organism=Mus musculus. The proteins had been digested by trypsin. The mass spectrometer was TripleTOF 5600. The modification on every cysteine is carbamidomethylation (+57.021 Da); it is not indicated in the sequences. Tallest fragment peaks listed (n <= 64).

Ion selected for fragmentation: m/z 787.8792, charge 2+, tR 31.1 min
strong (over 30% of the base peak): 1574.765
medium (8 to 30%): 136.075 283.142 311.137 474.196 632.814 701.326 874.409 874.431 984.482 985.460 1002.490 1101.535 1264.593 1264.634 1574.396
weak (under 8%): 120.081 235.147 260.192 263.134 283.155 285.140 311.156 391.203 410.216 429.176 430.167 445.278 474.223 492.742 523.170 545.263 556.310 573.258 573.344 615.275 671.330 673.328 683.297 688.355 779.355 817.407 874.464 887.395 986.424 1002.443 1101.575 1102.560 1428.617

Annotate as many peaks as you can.
260.192 y2 +LK, 445.278 y4 +GQ, 573.344 y5 +Q, 688.355 y6 +D, 817.407 y7 +E, 874.431 y8 +G, 1002.490 y9 +Q, 1101.535 y10 +V, 1264.634 y11 +Y, 632.814 y11(2+), 311.137 b2 +YF, 474.196 b3 +Y, 701.326 b5 +VQ, 887.395 b7 +GE, 1428.617 b12, 556.310 y5-NH3, 671.330 y6-NH3, 984.482 y9-H2O, 985.460 y9-NH3, 492.742 y9-H2O(2+), 283.142 a2, 779.355 precursor-NH3(2+), 429.176 int DQGQ, 120.081 F immonium, 136.075 Y immonium

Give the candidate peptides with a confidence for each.
YFYVQGEDQGQLK
How sure: very strong